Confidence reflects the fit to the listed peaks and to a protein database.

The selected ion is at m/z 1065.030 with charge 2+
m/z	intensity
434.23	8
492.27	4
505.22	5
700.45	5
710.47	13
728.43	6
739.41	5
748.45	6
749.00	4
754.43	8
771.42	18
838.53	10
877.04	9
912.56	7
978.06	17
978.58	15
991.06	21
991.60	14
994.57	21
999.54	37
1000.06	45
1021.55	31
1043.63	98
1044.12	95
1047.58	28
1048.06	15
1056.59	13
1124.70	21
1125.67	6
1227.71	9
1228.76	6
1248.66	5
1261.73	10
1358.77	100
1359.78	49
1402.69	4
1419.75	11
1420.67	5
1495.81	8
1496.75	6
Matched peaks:
y6: 710.47
y7: 838.53
y10: 1124.70
y11: 1261.73
y12: 1358.77
y13: 1495.81
y13++: 748.45
y16++: 877.04
y17++: 912.56
b4: 434.23
b5: 505.22
b7: 771.42
b13: 1419.75
b18++: 999.54
y13-H2O++: 739.41
b13-NH3: 1402.69
y10 13C: 1125.67
y12 13C: 1359.78
b13 13C: 1420.67
y13 13C: 1496.75
Likeliest peptide: (+43.01)-VYAGAEHPHSAQQPRPLDI
Confidence: 0.85
Not ruled out: none in contention
Matched intensity: 42%
Species: Acidithiobacillus caldus
Measured neutral mass: 2128.045 Da
Residues the ladder does not order: V1-Y2, S10-Q12, P14-D18

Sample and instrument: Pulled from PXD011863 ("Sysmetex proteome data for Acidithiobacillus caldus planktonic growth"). The material is from Acidithiobacillus caldus. The peptides result from digestion with trypsin. The instrument was LTQ Orbitrap Elite. Expect fragment mass errors of up to 0.5 m/z.